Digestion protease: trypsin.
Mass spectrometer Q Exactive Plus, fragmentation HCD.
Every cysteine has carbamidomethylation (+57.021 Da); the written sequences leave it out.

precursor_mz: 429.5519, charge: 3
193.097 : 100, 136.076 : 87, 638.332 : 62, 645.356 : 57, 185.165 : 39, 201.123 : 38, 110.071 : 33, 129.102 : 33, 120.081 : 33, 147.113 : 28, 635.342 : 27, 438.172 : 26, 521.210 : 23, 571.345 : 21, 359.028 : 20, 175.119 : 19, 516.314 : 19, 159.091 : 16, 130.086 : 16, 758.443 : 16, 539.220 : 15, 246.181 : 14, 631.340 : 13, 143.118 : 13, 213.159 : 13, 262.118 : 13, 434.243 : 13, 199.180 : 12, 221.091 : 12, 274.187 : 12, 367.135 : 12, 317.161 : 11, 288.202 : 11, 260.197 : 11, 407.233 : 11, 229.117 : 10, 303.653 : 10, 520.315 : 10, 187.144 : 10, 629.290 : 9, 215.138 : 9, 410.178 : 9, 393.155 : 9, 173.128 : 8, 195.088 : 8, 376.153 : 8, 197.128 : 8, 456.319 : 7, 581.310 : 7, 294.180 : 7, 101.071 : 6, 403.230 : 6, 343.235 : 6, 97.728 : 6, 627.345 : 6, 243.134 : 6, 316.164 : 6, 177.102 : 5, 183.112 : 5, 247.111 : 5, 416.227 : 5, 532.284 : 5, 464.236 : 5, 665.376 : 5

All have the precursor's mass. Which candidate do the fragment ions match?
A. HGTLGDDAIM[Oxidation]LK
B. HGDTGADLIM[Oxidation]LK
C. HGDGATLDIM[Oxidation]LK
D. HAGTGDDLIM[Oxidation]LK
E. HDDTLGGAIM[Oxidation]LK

Chosen: C (HGDGATLDIM[Oxidation]LK).

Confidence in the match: firm, 99%
Assignments:
110.071: immonium H
129.102: y1-H2O
147.113: y1
635.342: y5
438.172: b5
521.210: b6-H2O
571.345: y5-CH4SO
130.086: y1-NH3
539.220: b6
367.135: b4
260.197: y2
407.233: y3
520.315: y4
410.178: a5
195.088: b2
456.319: y4-CH4SO
343.235: y3-CH4SO